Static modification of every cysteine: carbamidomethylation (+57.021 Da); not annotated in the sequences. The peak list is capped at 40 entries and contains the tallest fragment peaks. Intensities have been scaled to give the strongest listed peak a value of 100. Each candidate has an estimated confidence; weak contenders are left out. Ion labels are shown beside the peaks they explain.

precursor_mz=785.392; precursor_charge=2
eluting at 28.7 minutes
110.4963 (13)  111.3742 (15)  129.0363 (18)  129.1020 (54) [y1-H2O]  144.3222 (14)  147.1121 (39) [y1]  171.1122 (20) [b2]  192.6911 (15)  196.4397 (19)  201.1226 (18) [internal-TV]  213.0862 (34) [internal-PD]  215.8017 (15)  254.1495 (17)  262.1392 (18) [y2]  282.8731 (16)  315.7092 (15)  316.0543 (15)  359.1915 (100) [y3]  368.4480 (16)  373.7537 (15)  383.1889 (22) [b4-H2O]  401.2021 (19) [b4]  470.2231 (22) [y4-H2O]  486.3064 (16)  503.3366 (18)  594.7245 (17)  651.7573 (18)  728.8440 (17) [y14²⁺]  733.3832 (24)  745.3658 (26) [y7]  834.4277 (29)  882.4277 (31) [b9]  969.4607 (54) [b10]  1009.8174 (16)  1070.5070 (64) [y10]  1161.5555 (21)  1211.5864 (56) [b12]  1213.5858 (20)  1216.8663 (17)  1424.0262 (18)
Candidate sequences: {"LGETVTSHGSIEPDK": "99%"}
Monoisotopic mass: 1568.7682 Da
Explained intensity: 59%
Cleavages seen: 10 of 14
Neutral mass: 1568.769 Da

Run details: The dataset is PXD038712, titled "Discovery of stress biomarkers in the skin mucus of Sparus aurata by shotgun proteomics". The specimen is from Sparus aurata. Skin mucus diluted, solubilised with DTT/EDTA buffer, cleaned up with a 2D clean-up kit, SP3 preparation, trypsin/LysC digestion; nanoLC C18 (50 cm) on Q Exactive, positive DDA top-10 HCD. Experimental condition: material: skin mucus; treatment: hypoxia. Proteins were subjected to digestion with trypsin. Acquisition instrument: Q Exactive.